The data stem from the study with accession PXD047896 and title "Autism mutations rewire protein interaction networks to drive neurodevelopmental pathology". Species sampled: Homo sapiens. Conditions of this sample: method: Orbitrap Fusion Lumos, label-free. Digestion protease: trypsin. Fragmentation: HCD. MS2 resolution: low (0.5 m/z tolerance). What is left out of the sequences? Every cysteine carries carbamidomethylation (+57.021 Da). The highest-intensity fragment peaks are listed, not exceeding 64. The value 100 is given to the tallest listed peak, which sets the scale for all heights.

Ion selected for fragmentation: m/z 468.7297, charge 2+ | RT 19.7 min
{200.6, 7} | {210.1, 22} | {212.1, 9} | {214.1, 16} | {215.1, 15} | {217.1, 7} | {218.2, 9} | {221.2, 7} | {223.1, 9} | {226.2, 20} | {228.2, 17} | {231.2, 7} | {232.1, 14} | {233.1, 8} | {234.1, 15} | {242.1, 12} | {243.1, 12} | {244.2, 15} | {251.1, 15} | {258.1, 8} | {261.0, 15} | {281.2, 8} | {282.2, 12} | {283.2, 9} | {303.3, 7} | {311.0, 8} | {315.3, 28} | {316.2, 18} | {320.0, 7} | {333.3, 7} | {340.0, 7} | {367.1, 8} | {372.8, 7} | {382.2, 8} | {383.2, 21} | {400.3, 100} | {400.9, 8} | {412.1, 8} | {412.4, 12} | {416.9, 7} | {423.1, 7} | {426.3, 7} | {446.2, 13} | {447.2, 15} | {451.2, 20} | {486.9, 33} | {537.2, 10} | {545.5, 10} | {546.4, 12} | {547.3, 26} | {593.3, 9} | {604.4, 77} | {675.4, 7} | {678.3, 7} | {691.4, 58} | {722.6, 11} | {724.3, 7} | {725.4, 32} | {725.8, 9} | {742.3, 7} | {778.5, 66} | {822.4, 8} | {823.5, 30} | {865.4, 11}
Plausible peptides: {"ASSSGFPGAR": "confident, 99%"}
Modifications: none; Chemical formula: C39H61N13O14; Calculated mass: 935.4461 Da; Intensity explained: 42%; Bonds covered: 7 of 9; Source protein: Mitogen-activated protein kinase kinase kinase 1 (MAP3K1, Q13233); Species: Homo sapiens; Order not fixed by the main ion series: G8-R10
Marked peaks: 218.2 = a3, 228.2 = b3-H2O or y2-H2O, 303.3 = y3, 315.3 = b4-H2O, 333.3 = b4, 383.2 = y4-NH3, 400.3 = y4, 537.2 = b6, 547.3 = y5, 604.4 = y6, 691.4 = y7, 778.5 = y8, 865.4 = y9